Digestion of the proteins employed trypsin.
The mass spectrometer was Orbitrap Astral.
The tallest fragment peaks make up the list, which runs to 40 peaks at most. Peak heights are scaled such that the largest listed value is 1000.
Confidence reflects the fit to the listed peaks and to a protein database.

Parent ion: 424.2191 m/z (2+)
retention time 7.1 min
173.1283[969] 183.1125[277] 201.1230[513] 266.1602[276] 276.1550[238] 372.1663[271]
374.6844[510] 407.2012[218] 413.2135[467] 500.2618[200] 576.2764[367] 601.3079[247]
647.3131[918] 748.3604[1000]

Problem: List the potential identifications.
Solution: VTAYHKE [0.99]

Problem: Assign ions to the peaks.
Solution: a2 (173.13); b2-H2O (183.11); b2 (201.12); int(HK) (266.16); y2 (276.16); int(AYH) (372.17); y6^2 (374.68); y3 (413.21); int(AYHK) (500.26); y4 (576.28); y5 (647.31); y6 (748.36)

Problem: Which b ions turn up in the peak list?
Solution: b2.